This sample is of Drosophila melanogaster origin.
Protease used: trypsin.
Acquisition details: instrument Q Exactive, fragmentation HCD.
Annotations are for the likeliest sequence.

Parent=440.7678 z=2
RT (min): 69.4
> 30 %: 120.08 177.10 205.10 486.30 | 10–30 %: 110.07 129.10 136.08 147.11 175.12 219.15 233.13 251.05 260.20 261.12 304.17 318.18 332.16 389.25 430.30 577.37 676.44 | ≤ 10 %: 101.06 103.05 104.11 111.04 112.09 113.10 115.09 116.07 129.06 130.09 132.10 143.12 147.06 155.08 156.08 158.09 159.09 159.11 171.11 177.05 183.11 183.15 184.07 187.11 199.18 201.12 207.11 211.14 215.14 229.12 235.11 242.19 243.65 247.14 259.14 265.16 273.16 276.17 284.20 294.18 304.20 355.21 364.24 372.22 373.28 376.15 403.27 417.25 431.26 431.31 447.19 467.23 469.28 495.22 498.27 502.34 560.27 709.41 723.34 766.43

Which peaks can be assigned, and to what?
147.11 (y1), 260.20 (y2), 373.28 (y3), 430.30 (y4), 577.37 (y5), 676.44 (y6), 205.10 (b2), 304.17 (b3), 129.10 (y1-H2O), 130.09 (y1-NH3), 242.19 (y2-H2O), 177.10 (a2), 143.12 (int GL-CO), 171.11 (int GL), 219.15 (int FV-CO), 247.14 (int FV), 284.20 (int GLI), 318.18 (int FGL), 417.25 (int VFGL), 120.08 (Imm-F)

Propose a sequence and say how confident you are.
1. GFVFGLIK [very high, 99%]

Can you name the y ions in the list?
y1, y2, y3, y4, y5 and y6.

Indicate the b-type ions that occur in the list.
b2 and b3.

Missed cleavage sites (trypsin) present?
The peptide contains none.

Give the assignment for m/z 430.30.
The ion y4 accounts for m/z 430.30: the last 4 residues (GLIK), charge 1+.